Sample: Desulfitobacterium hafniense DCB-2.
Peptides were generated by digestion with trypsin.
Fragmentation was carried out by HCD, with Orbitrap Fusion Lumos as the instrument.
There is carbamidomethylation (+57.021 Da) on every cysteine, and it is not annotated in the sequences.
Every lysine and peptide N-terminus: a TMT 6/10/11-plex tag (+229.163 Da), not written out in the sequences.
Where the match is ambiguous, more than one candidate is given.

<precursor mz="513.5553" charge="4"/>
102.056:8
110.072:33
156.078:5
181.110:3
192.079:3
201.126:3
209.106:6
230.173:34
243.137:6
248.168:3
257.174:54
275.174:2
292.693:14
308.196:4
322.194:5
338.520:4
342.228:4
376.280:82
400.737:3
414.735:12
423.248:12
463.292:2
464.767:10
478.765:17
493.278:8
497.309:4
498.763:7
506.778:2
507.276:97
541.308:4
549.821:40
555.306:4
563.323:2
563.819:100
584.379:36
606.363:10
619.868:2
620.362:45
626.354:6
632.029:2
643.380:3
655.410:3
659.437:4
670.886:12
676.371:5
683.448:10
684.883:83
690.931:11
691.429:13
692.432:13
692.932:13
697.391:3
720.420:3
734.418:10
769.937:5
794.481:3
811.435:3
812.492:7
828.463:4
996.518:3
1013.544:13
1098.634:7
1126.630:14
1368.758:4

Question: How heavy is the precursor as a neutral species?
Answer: Neutral mass: 2050.192 Da; formula: (m/z − 1.00728) × 4.

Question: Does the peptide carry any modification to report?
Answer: Negative.

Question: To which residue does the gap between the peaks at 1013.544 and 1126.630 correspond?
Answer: For a gap of 113.086, the match is leucine or isoleucine (L/I), with residue mass 113.084.

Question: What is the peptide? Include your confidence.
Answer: RQEANQGLIEVAHK (prob. 99%)

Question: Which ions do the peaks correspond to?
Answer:
102.06	immonium E
110.07	immonium H
181.11	internal AH-CO
209.11	internal AH
230.17	intact tag
243.14	internal IE
257.17	y2²⁺
292.69	y3²⁺
322.19	b3²⁺
342.23	y4²⁺
376.28	y1
414.74	b5²⁺
463.29	y6²⁺
478.77	b6²⁺
497.31	b2-NH3
498.76	b7-NH3²⁺
507.28	b7²⁺
555.31	b8-NH3²⁺
563.82	b8²⁺
584.38	y3
620.36	b9²⁺
626.35	b3-NH3
643.38	b3
676.37	b10-NH3²⁺
683.45	y4
684.88	b10²⁺
697.39	b4-NH3
734.42	b11²⁺
769.94	b12²⁺
794.48	y5-H2O
811.44	b5-NH3
812.49	y5
828.46	b5
996.52	b7-NH3
1013.54	b7
1098.63	a8
1126.63	b8
1368.76	b10

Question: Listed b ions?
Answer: b3, b5, b6, b7, b8, b9, b10, b11 and b12.

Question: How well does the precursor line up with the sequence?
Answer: theoretical_mz=513.5495; error=+11.3 ppm.

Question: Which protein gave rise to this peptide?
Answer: Cobalamin (Vitamin B12) biosynthesis CbiX protein (Dhaf_1302, B8G240), residues 14 to 27.